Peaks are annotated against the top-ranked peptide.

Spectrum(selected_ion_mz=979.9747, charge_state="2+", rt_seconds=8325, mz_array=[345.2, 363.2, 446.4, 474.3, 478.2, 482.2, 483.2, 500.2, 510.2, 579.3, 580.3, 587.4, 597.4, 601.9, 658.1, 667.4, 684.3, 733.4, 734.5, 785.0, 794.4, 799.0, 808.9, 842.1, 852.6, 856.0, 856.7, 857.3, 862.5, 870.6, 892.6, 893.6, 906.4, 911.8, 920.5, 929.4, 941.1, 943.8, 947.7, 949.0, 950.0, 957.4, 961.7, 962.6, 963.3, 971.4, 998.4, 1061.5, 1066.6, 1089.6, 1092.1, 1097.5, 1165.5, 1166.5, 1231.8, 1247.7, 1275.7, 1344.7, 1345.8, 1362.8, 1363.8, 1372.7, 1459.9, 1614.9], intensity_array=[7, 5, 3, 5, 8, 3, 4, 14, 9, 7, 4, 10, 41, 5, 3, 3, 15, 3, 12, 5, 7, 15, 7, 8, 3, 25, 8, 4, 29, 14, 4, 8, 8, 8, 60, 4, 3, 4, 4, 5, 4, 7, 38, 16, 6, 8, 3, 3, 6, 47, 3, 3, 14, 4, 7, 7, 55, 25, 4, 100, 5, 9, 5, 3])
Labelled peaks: 363.2 [y3], 500.2 [y4], 597.4 [y5], 684.3 [y6], 870.6 [y7], 998.4 [y8], 1097.5 [y9], 1372.7 [y11], 1614.9 [y13], 474.3 [b2], 587.4 [b3], 734.5 [b4], 862.5 [b5], 961.7 [b6], 1089.6 [b7], 1275.7 [b8], 1362.8 [b9], 1459.9 [b10], 856.0 [b12++], 920.5 [b13++], 482.2 [y4-H2O], 483.2 [y4-NH3], 579.3 [y5-H2O], 667.4 [y6-NH3], 852.6 [y7-H2O], 1344.7 [b9-H2O], 446.4 [a2], 799.0 [b11++ or y13-H2O++], 962.6 [b6 isotope], 1363.8 [b9 isotope]
Peptide candidates:
* (tmt)-DEIFQVQWSPHNET (confident)
PTMs: a TMT 6/10/11-plex tag on the N-terminus; Bond coverage: 13 of 13; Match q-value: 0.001; Precursor neutral mass: 1957.935 Da; Order not shown by the fragments: none

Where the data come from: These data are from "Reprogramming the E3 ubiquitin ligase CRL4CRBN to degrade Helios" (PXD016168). The sample comes from Homo sapiens. The sample: run type: fraction series; strain: Jurkat; material: cells; health: T-cell acute lymphoblastic leukemia cell line; time: 4 hours; tmt channels: vehicle (DMSO) x3, ALV1 1 µM, ALV2 1 µM; fraction: 21. Enzyme: trypsin. Instrument used: Orbitrap Fusion Lumos. Fragmentation used: CID. Low-resolution MS/MS; allow 0.5 m/z on fragment masses.